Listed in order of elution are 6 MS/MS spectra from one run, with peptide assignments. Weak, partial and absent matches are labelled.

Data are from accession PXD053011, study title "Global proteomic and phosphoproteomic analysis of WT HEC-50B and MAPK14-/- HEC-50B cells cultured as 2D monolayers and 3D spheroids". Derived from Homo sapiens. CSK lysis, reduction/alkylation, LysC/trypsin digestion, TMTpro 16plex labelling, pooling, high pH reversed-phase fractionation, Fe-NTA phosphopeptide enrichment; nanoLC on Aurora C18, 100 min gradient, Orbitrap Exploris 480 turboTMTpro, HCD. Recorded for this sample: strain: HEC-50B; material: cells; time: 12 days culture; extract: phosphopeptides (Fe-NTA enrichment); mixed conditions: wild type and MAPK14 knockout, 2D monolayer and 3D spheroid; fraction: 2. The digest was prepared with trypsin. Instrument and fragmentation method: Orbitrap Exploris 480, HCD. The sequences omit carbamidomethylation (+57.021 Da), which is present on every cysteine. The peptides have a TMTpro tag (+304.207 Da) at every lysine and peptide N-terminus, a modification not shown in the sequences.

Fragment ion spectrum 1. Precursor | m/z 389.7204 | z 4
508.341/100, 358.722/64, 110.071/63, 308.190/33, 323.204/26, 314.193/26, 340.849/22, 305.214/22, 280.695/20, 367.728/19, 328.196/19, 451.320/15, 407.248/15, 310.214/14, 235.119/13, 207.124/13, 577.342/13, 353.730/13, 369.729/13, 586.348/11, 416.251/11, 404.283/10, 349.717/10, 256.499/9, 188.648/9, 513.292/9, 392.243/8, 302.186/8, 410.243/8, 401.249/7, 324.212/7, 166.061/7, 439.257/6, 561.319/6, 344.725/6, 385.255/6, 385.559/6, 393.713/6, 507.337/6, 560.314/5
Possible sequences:
* VRSS[Phospho]PHGK - fairly confident
Precursor error: -0.2 ppm
Share of listed intensity explained: 54%
Annotated peaks: 508.34 = y_2, 358.72 = b_4-H3PO4²⁺, 110.07 = imm H, 323.20 = y_3²⁺, 305.21 = intact tag, 280.70 = b_2²⁺, 451.32 = y_1, 407.25 = b_5-H3PO4²⁺, 235.12 = internal-PH, 207.12 = internal-PH-CO, 404.28 = b_1, 324.21 = b_3²⁺

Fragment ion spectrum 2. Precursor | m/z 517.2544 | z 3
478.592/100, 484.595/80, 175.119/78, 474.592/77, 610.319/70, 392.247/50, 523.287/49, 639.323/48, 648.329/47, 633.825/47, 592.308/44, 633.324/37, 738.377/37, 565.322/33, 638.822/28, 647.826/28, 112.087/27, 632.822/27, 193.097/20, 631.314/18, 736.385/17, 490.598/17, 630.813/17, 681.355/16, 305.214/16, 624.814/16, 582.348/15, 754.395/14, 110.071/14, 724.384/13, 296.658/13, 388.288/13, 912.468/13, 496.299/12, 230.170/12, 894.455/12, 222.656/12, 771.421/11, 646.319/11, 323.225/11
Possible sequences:
* SMSAGNSS[Phospho]LRR - tentative
* SMSAGNS[Phospho]SLRR - tentative
Positional isomers that this scan does not fully resolve.
Annotated peaks for the leading candidate: 484.60 = precursor-H3PO4³⁺, 175.12 = y_1, 610.32 = b_3, 392.25 = b_1, 523.29 = b_2, 592.31 = b_3-H2O, 738.38 = b_5, 112.09 = imm R-NH3, 681.36 = b_4, 305.21 = intact tag, 222.66 = y_3²⁺, 771.42 = y_7-H3PO4

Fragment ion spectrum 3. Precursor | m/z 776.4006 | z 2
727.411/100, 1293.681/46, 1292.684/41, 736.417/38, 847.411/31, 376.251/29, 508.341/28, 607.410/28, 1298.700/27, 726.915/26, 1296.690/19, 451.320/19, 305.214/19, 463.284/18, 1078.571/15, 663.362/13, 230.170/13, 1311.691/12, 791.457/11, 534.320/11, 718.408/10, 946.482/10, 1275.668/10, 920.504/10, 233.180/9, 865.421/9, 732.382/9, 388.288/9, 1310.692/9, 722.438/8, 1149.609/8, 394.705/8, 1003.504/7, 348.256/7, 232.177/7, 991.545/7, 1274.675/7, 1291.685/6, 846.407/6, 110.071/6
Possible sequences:
* ASAES[Phospho]DVGK - confident
Precursor error: +1.8 ppm
Share of listed intensity explained: 54%
Annotated peaks: 727.41 = precursor-H3PO4²⁺, 847.41 = b_6-H3PO4, 376.25 = b_1, 508.34 = y_2, 607.41 = y_3, 451.32 = y_1, 305.21 = intact tag, 463.28 = b_2, 1078.57 = y_8-H3PO4, 663.36 = b_4, 791.46 = y_5-H3PO4, 534.32 = b_3, 946.48 = b_7-H3PO4, 920.50 = y_6-H3PO4, 732.38 = b_5-H3PO4, 722.44 = y_4, 1003.50 = b_8-H3PO4, 348.26 = a_1, 991.55 = y_7-H3PO4

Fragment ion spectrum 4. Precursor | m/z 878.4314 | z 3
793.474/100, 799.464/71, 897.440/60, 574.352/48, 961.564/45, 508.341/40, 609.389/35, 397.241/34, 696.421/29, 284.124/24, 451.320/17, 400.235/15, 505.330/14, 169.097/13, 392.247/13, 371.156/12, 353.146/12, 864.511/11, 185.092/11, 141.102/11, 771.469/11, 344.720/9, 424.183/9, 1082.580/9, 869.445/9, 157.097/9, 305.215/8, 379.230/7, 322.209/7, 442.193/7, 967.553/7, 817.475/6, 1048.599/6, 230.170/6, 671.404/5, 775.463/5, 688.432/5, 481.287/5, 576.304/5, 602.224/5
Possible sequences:
* SIS[Phospho]PQPADSACSSPAPSTGK - confident
Precursor error: +0.9 ppm
Share of listed intensity explained: 88%
Annotated peaks: 793.47 = y_5, 799.46 = b_5-H3PO4, 897.44 = b_5, 574.35 = b_3-H3PO4, 961.56 = y_7, 508.34 = y_2, 609.39 = y_3, 397.24 = y_5²⁺, 696.42 = y_4, 284.12 = internal-PAD, 451.32 = y_1, 505.33 = b_2, 169.10 = internal-PA, 392.25 = b_1, 371.16 = internal-PADS, 864.51 = y_6, 185.09 = internal-SP, 141.10 = internal-PA-CO, 1082.58 = b_8-H3PO4, 869.45 = a_5, 157.10 = internal-SP-CO, 305.22 = intact tag, 442.19 = internal-PADSA, 967.55 = b_7-H3PO4, 1048.60 = y_8, 671.40 = b_4-H3PO4, 775.46 = y_5-H2O, 481.29 = y_7²⁺, 602.22 = internal-PADSAC

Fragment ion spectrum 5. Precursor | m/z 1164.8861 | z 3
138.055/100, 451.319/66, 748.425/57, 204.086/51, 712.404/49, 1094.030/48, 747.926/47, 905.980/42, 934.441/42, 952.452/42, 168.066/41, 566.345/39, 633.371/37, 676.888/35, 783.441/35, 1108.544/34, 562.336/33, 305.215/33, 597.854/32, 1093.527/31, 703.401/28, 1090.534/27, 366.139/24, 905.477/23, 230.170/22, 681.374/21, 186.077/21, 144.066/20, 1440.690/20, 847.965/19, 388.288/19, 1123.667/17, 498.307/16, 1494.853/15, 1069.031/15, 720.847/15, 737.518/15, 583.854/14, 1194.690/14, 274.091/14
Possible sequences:
* KEEQAASAAAEDTCDVGVSS[Phospho]DDDK at M+2 - leaning
* KEEQAASAAAEDTCDVGVS[Phospho]SDDDK at M+2 - doubtful
Positional isomers that this scan does not fully resolve.
Annotated peaks for the leading candidate: 451.32 = y_1, 748.43 = b_9²⁺ iso1, 712.40 = b_8²⁺, 1094.03 = b_15²⁺ iso1, 747.93 = b_9²⁺, 905.98 = b_12²⁺ iso1, 952.45 = y_6-H3PO4, 566.35 = y_2, 633.37 = b_6²⁺, 676.89 = b_7²⁺, 783.44 = b_10²⁺, 1108.54 = y_8-H3PO4, 562.34 = b_4²⁺, 305.22 = intact tag, 597.85 = b_5²⁺, 1093.53 = b_15²⁺, 703.40 = b_8-H2O²⁺, 905.48 = b_12²⁺, 681.37 = y_3, 847.97 = b_11²⁺, 1123.67 = b_4, 498.31 = b_3²⁺, 1494.85 = b_9, 737.52 = b_1, 1194.69 = b_5

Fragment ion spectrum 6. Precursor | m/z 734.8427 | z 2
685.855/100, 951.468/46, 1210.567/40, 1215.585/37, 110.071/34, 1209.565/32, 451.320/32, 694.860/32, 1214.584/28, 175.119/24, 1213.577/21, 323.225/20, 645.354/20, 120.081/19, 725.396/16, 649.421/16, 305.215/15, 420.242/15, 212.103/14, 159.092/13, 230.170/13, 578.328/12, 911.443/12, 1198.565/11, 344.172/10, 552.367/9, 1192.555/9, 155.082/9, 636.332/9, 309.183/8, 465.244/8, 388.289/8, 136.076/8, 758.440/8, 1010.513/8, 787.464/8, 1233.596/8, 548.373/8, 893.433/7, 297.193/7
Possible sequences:
* DFS[Phospho]TSSVWR - tentative
* DFSTSS[Phospho]VWR - doubtful
* DFSTS[Phospho]SVWR - doubtful
* DFST[Phospho]SSVWR - doubtful
Positional isomers that this scan does not fully resolve.
Annotated peaks for the leading candidate: 685.86 = precursor-H3PO4²⁺, 951.47 = y_8-H3PO4, 175.12 = y_1, 120.08 = imm F, 305.22 = intact tag, 420.24 = b_1, 159.09 = imm W, 911.44 = b_6-H3PO4, 344.17 = y_2-NH3, 636.33 = b_3-H3PO4, 1010.51 = b_7-H3PO4